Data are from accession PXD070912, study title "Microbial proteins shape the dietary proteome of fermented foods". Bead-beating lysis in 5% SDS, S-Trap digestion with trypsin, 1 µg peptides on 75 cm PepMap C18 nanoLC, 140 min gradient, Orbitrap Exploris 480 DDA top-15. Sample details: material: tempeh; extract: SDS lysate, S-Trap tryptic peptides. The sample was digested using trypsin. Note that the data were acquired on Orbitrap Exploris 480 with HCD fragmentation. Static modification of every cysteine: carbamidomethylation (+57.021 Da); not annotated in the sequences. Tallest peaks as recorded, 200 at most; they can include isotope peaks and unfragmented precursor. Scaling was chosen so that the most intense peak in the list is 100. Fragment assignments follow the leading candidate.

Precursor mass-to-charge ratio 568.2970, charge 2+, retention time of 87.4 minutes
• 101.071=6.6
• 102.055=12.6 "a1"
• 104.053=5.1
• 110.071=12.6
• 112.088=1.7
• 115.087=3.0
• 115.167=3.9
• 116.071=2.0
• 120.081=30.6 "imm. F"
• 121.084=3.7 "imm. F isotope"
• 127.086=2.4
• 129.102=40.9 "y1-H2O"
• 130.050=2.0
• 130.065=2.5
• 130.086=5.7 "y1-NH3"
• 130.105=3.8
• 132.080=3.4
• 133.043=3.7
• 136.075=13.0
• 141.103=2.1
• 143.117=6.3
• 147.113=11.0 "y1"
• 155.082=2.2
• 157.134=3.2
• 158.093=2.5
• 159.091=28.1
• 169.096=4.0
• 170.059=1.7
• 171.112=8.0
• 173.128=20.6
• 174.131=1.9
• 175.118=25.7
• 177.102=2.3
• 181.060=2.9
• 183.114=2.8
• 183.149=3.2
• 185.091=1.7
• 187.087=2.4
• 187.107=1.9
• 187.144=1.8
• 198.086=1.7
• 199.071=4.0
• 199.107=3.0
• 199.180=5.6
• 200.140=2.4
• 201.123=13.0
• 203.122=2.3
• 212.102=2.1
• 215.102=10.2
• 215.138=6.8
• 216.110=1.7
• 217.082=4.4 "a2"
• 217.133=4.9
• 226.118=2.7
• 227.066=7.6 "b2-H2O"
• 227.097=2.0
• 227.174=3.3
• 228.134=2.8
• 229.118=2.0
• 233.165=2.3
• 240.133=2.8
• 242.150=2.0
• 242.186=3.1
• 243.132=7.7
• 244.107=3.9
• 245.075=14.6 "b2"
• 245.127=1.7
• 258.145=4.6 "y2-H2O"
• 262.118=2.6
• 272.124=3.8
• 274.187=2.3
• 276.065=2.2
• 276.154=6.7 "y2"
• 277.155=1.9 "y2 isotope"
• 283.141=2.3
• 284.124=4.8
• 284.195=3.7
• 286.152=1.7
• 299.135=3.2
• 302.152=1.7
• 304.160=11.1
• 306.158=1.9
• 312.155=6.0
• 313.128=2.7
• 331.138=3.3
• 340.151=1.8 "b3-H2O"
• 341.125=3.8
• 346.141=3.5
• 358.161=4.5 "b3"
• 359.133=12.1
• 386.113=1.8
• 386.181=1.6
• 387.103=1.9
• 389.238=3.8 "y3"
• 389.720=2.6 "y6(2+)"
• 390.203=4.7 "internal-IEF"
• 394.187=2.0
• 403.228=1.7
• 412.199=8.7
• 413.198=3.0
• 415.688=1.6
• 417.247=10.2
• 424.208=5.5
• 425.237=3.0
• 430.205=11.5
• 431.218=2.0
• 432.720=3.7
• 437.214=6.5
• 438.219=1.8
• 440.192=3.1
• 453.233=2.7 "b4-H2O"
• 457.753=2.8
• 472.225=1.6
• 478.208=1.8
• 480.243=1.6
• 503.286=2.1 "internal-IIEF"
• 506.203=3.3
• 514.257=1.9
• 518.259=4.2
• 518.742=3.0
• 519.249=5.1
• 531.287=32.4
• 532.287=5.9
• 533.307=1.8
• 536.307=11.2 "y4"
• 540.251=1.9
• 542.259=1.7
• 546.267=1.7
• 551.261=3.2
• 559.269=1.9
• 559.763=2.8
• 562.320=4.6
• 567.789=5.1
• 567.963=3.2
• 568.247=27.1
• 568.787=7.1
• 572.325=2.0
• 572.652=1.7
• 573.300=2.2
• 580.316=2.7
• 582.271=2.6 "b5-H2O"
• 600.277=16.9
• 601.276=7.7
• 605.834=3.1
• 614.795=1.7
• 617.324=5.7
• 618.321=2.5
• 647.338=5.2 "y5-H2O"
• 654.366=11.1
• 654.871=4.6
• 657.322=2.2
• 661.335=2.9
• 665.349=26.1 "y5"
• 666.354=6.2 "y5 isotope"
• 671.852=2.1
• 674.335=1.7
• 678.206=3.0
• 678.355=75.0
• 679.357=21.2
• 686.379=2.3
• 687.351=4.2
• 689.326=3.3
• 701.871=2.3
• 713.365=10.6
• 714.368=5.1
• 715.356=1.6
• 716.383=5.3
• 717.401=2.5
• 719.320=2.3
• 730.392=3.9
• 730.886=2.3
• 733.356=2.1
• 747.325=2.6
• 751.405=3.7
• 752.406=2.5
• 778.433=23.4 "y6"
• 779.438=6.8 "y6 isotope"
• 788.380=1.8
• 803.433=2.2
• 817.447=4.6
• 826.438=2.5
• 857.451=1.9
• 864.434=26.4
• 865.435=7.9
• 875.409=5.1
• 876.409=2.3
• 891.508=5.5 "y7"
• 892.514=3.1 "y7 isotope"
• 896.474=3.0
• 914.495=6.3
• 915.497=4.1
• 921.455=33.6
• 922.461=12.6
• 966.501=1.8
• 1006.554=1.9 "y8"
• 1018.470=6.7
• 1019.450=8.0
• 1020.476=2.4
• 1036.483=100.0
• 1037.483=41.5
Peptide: EDIIEFIEK, near certain
Modifications: none
Calculated mass: 1134.5809 Da
Share of listed intensity explained: 20%
Bonds covered: 8 of 8
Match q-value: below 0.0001
Neutral mass: 1134.579 Da
Residues the ladder does not order: none